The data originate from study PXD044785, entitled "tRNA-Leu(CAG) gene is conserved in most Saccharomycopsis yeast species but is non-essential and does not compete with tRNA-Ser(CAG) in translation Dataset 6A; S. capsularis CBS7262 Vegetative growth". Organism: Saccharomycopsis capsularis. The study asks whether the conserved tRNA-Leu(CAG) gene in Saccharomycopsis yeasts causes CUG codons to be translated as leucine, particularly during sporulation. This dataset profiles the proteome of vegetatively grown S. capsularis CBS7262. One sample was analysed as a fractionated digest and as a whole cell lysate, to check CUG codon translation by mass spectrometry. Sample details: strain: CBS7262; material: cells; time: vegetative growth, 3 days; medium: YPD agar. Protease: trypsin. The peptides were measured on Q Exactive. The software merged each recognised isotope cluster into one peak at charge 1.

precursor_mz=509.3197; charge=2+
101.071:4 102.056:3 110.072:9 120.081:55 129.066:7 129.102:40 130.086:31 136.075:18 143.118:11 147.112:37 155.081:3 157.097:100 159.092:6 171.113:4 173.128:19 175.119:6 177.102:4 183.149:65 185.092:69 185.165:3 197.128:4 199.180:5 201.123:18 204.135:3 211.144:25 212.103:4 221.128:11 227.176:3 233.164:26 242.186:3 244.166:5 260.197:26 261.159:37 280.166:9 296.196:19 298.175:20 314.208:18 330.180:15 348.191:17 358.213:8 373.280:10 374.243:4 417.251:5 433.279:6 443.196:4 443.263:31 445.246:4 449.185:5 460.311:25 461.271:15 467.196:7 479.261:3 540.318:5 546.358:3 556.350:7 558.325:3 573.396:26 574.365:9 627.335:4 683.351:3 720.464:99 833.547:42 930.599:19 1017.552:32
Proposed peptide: SPIFISLLK, probability 0.99
PTMs: none; Monoisotopic mass: 1016.6270 Da; Precursor mass error: -2.1 ppm; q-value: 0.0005; Protein: Inositol hexakisphosphate and diphosphoinositol-pentakisphosphate kinase (DASC09_048720, A0AAV5QSJ4); Residues: 549-557; Observed mass: 1016.625 Da
Peak identities:
* 120.081 = imm(F)
* 129.102 = y1-H2O
* 130.086 = y1-NH3
* 147.112 = y1
* 157.097 = a2
* 173.128 = internal-IS-CO
* 183.149 = internal-PI-CO
* 185.092 = b2
* 199.180 = internal-LL-CO
* 201.123 = internal-IS
* 211.144 = internal-PI
* 227.176 = internal-LL
* 233.164 = internal-IF-CO
* 242.186 = y2-H2O
* 260.197 = y2
* 261.159 = internal-IF
* 280.166 = b3-H2O
* 296.196 = internal-ISL-H2O
* 298.175 = b3
* 314.208 = internal-ISL
* 330.180 = internal-FIS-H2O
* 348.191 = internal-FIS
* 358.213 = internal-PIF
* 373.280 = y3
* 374.243 = internal-IFI
* 417.251 = a4
* 445.246 = b4
* 460.311 = y4
* 540.318 = b5-H2O
* 558.325 = b5
* 573.396 = y5
* 720.464 = y6
* 833.547 = y7
* 930.599 = y8